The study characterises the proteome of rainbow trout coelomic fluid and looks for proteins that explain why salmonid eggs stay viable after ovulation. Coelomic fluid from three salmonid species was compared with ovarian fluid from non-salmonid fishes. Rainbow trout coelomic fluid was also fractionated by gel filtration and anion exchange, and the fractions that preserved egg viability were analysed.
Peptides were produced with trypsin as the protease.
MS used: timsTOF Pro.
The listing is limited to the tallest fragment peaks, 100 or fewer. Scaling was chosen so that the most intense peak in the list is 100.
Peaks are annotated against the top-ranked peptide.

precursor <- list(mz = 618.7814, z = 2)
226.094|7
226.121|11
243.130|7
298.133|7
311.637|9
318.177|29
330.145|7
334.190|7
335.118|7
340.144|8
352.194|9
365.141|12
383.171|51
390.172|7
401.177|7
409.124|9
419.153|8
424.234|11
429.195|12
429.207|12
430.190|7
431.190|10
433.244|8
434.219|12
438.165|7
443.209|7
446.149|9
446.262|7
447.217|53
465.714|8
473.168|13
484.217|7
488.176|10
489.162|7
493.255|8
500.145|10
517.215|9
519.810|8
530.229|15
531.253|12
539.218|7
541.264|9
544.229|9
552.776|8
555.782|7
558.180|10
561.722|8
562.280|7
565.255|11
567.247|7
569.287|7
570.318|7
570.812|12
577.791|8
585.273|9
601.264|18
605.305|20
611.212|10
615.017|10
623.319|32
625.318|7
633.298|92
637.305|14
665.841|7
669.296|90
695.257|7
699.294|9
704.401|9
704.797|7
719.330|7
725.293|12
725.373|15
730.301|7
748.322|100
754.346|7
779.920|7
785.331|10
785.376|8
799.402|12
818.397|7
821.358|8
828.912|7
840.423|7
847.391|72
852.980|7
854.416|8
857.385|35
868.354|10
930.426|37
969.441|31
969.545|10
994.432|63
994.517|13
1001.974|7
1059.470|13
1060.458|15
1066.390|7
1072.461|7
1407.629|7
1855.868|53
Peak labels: y3 318.18, y4 447.22, y5 633.30, y6 748.32, y7 847.39, y8 994.43, b2 243.13, b3 390.17, y4-H2O 429.21, y4-NH3 430.19, y8-CH4SO 930.43, y9-CH4SO 1059.47, internal DWEG 488.18
Peptide: IEM(+15.99)VDWEGNK
Match confidence: 0.99
Mods: oxidation on M3
Molecular formula: C53H81N13O19S
Precursor mass error: -0.8 ppm
Share of listed intensity explained: 33%
Measured neutral mass: 1235.548 Da
Order not fixed by the main ion series: I1-E2, G8-K10